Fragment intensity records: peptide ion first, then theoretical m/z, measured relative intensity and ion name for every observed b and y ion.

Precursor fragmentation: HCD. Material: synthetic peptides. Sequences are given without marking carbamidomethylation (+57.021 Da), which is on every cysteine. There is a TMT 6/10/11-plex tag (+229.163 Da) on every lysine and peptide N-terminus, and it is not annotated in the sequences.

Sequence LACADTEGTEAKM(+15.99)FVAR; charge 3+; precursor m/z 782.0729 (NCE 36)
175.1190	999	y(1)
246.1561	200	y(2)
343.2543	932	b(1)
414.2914	533	b(2)
492.2929	133	y(4)
534.3153	133	y(7)++
574.3220	400	b(3)
598.8366	67	y(8)++
645.3591	333	b(4)
677.8712	200	y(10)++
742.3925	67	y(11)++
792.9163	400	y(12)++
853.4452	466	b(12)++
861.4338	333	b(6)
926.9629	133	b(13)++
990.4764	533	b(7)
1000.4971	133	b(14)++
1001.4822	200	y(16)++
1047.4978	200	b(8)
1050.0312	133	b(15)++
1067.6233	67	y(7)
1085.5498	200	b(16)++
1148.5455	133	b(9)
1277.5881	200	b(10)
1348.6252	133	b(11)

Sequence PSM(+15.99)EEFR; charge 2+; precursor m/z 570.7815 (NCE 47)
175.1190	679	y(1)
322.1874	999	y(2)
414.2550	210	b(2)
451.2299	180	y(3)
561.2904	40	b(3)
580.2725	90	y(4)
690.3330	40	b(4)
819.3756	30	b(5)

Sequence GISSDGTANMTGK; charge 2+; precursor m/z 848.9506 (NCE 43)
287.1917	999	b(1)
376.2757	270	y(1)
400.2757	450	b(2)
433.2972	420	y(2)
487.3078	240	b(3)
534.3448	270	y(3)
574.3398	100	b(4)
665.3854	100	y(4)
689.3668	500	b(5)
746.3882	120	b(6)
779.4283	90	y(5)
847.4359	140	b(7)
850.4654	60	y(6)
918.4730	80	b(8)
951.5131	20	y(7)
1008.5345	100	y(8)
1032.5159	150	b(9)
1123.5615	20	y(9)
1163.5564	20	b(10)
1210.5935	10	y(10)
1297.6255	20	y(11)

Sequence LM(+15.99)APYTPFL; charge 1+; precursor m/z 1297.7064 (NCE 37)
279.1703	175	y(2)
343.2543	999	b(1)
376.2231	364	y(3)
477.2708	95	y(4)
490.2897	810	b(2)
561.3268	391	b(3)
658.3796	67	b(4)
737.3868	54	y(6)
821.4429	149	b(5)
922.4905	122	b(6)

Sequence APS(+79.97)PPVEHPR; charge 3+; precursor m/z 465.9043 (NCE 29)
175.1190	100	y(1)
205.1190	80	y(3)++
269.6403	50	y(4)++
272.1717	300	y(2)
301.2073	200	b(1)
367.7008	260	y(6)++
398.2601	10	b(2)
409.2306	410	y(3)
416.2272	959	y(7)++
538.2732	749	y(4)
548.2528	10	y(9)++
562.7706	30	b(8)++
565.2584	70	b(3)
637.3416	420	y(5)
662.3112	10	b(4)
734.3944	999	y(6)
831.4471	10	y(7)
858.4324	10	b(6)
987.4750	20	b(7)

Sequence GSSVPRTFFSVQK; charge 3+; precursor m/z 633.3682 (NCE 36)
287.1917	65	b(1)
302.2050	22	y(3)++
374.2237	43	b(2)
376.2757	999	y(1)
407.2426	217	b(6)++
457.7665	43	b(7)++
461.2557	174	b(3)
504.3343	413	y(2)
531.3007	43	b(8)++
560.3242	608	b(4)
603.4027	195	y(3)
604.8349	65	b(9)++
648.3509	109	b(10)++
669.8902	130	y(9)++
690.4348	434	y(4)
697.8851	65	b(11)++
719.4244	65	y(10)++
761.9144	195	b(12)++
762.9404	87	y(11)++
806.4564	87	y(12)++
837.5032	239	y(5)
984.5716	130	y(6)
1085.6193	130	y(7)
1208.6625	22	b(9)
1394.7629	22	b(11)

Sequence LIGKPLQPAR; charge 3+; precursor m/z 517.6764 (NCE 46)
175.1190	689	y(1)
246.1561	40	y(2)
343.2088	260	y(3)
343.2543	549	b(1)
435.8125	999	b(4)++
456.3383	200	b(2)
471.2674	60	y(4)
484.3389	60	b(5)++
513.3598	170	b(3)
540.8809	270	b(6)++
548.3455	130	y(8)++
584.3515	40	y(5)
604.9102	320	b(7)++
681.4042	589	y(6)
1095.6836	130	y(8)

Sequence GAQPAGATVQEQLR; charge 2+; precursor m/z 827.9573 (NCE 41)
175.1190	420	y(1)
287.1917	420	b(1)
288.2030	100	y(2)
358.2288	829	b(2)
416.2616	270	y(3)
486.2874	999	b(3)
545.3042	60	y(4)
583.3401	50	b(4)
585.3173	10	y(11)++
654.3773	140	b(5)
673.3628	80	y(5)
711.3987	130	b(6)
772.4312	90	y(6)
782.4358	170	b(7)
873.4789	60	y(7)
883.4835	160	b(8)
944.5160	50	y(8)
982.5519	80	b(9)
1001.5374	120	y(9)
1072.5746	90	y(10)
1110.6105	30	b(10)
1169.6273	430	y(11)
1239.6531	30	b(11)
1297.6859	40	y(12)
1368.7230	40	y(13)

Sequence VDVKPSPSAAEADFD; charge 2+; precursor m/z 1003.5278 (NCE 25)
281.1132	20	y(2)
329.2386	60	b(1)
444.2656	200	b(2)
543.3340	60	b(3)
596.2198	10	y(5)
634.8843	50	b(8)++
667.2570	20	y(6)
670.4030	90	b(9)++
705.9215	170	b(10)++
770.4427	390	b(11)++
805.9614	310	b(12)++
863.4748	999	b(13)++
900.5919	190	b(4)
922.3788	60	y(9)
937.0090	470	b(14)++
1084.6766	50	b(6)
1106.4636	110	y(11)
1339.7986	10	b(9)
1410.8357	10	b(10)
1463.7216	20	y(12)
1562.7899	40	y(13)
1677.8169	10	y(14)

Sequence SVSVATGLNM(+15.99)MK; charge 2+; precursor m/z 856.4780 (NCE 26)
317.2022	519	b(1)
376.2757	699	y(1)
416.2707	739	b(2)
503.3027	649	b(3)
507.3162	130	y(2)
602.3711	999	b(4)
654.3516	140	y(3)
673.4082	949	b(5)
768.3945	340	y(4)
774.4559	639	b(6)
831.4774	240	b(7)
938.5001	480	y(6)
944.5614	330	b(8)
1039.5477	559	y(7)
1058.6044	230	b(9)
1110.5848	619	y(8)
1205.6398	100	b(10)
1209.6533	240	y(9)
1296.6853	500	y(10)
1336.6802	130	b(11)
1395.7538	140	y(11)

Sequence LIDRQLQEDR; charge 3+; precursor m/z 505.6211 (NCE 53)
175.1190	999	y(1)
290.1459	350	y(2)
343.2543	639	b(1)
364.2368	140	b(4)++
419.1885	90	y(3)
428.2661	50	b(5)++
456.3383	220	b(2)
472.7491	20	y(7)++
484.8082	10	b(6)++
547.2471	90	y(4)
571.3653	340	b(3)
660.3311	80	y(5)
727.4664	60	b(4)
788.3897	40	y(6)

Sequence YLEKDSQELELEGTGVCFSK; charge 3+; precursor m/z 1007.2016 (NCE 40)
376.2757	879	y(1)
393.2336	470	b(1)
463.3078	659	y(2)
496.8127	80	b(4)++
506.3176	250	b(2)
554.3262	709	b(5)++
597.8422	110	b(6)++
610.3762	400	y(3)
635.3602	230	b(3)
661.8715	390	b(7)++
726.3928	999	b(8)++
770.4068	629	y(4)
782.9348	430	b(9)++
847.4561	539	b(10)++
869.4752	130	y(5)
903.9981	100	b(11)++
926.4967	280	y(6)
968.5194	100	b(12)++
992.6181	80	b(4)
997.0302	50	b(13)++
1027.5444	140	y(7)
1084.5658	390	y(8)
1107.6450	190	b(5)
1213.6084	160	y(9)
1322.7356	130	b(7)
1326.6925	90	y(10)
1451.7782	160	b(8)

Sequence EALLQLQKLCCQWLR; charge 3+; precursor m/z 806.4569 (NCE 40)
175.1190	619	y(1)
288.2030	110	y(2)
359.2128	629	b(1)
430.2499	769	b(2)
474.2823	100	y(3)
543.3340	999	b(3)
602.3409	90	y(4)
656.4180	619	b(4)
691.9422	260	b(8)++
696.8757	50	y(8)++
748.4843	120	b(9)++
760.9050	50	y(9)++
762.3716	110	y(5)
784.4766	569	b(5)
817.4470	50	y(10)++
828.4996	100	b(10)++
881.4763	100	y(11)++
897.5607	170	b(6)
908.5149	90	b(11)++
922.4022	250	y(6)
938.0184	60	y(12)++
972.5442	120	b(12)++
994.5604	40	y(13)++
1025.6193	140	b(7)
1030.0790	90	y(14)++
1035.4863	270	y(7)
1122.1259	90	b(14)++
1392.7441	100	y(8)
1520.8027	80	y(9)
1633.8868	70	y(10)
1761.9454	30	y(11)

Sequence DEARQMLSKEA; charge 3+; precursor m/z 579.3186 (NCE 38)
345.1971	999	b(1)
351.1926	529	b(4)++
415.2219	100	b(5)++
474.2397	719	b(2)
480.7422	90	b(6)++
537.2842	100	b(7)++
545.2769	340	b(3)
576.3555	240	y(3)
596.3395	130	y(8)++
631.8580	529	y(9)++
663.3875	789	y(4)
696.3793	470	y(10)++
701.3780	190	b(4)
776.4716	330	y(5)
907.5120	140	y(6)
1035.5706	80	y(7)